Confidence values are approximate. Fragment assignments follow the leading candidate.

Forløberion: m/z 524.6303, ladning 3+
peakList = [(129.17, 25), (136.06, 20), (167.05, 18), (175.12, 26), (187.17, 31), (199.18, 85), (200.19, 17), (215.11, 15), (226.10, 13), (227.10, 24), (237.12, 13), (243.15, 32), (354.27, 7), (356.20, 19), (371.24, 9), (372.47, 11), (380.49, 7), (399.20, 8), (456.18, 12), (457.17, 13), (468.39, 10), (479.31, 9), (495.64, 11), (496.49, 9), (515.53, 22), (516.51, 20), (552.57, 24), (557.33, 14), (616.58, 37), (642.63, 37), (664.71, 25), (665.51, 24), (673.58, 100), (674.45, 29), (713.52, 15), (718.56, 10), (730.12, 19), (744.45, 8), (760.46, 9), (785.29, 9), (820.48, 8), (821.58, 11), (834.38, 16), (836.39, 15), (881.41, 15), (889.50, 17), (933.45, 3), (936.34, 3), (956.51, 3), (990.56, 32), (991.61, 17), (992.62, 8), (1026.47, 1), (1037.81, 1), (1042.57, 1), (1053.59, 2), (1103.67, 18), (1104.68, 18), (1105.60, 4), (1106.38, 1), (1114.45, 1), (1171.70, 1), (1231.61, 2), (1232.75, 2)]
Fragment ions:
- 175.12: y1
- 199.18: a2
- 227.10: b2
- 371.24: y3-H2O
- 495.64: y8^2+
- 552.57: y9^2+
- 616.58: y10^2+
- 642.63: b11^2+
- 673.58: y11^2+
- 730.12: y12^2+
- 760.46: y6
- 889.50: y7
- 990.56: y8
- 991.61: y8 isotope
- 1103.67: y9
- 1231.61: y10
Candidates, best first:
1) LINQLTEEKNTLR (secure)
Mods: none; Elemental formula: C67H118N20O23; Calculated monoisotopic mass: 1570.8679 Da; Error: +0.8 ppm; Bonds covered: 9 of 12; Observed mass: 1570.869 Da

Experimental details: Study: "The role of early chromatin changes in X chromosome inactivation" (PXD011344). The biological material was derived from Mus musculus. Conditions of this sample: strain: TX1072 female embryonic stem cell line or derived clone; material: embryonic stem cell nuclear extract; extract: anti-FLAG immunoprecipitation, on-bead digest. The digest was prepared with trypsin. Mass spectrometer Orbitrap Fusion, fragmentation HCD. Expect fragment mass errors of up to 0.5 m/z.